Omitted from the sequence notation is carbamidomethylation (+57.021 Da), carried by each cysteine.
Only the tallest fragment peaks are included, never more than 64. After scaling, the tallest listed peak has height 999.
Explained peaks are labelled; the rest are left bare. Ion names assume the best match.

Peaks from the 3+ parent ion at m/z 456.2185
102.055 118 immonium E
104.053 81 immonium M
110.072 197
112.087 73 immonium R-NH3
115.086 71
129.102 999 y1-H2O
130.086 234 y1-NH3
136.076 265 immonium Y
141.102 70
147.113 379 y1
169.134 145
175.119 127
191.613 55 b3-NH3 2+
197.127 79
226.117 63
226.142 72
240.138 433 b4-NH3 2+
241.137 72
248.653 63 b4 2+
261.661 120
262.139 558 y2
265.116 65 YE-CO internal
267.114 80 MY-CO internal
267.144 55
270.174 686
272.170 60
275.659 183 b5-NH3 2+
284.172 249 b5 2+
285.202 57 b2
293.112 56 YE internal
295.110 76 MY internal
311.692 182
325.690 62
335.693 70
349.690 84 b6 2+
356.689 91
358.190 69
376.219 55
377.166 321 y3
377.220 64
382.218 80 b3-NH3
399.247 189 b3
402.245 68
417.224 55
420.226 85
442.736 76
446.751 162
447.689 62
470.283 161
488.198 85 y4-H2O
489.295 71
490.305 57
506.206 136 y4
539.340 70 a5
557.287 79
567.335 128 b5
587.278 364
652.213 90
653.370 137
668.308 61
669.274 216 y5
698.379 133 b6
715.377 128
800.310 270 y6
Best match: RKNPAMYEN[Deamidated]DK, 0.99
Modified residues: deamidation on N9; Formula: C57H91N17O20S; Theoretical neutral mass: 1365.6347 Da; Matched intensity: 59%; Bonds covered: 9 of 10; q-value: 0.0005; Protein match: Cytochrome b-c1 complex subunit 8 (Uqcrq, Q9CQ69); Residues: 72-82

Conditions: The specimen is from Mus musculus. The sample: genotype: wild type; material: kidney; extract: integral membrane fraction (carbonate-extracted); time: adult. The enzyme used for digestion was trypsin.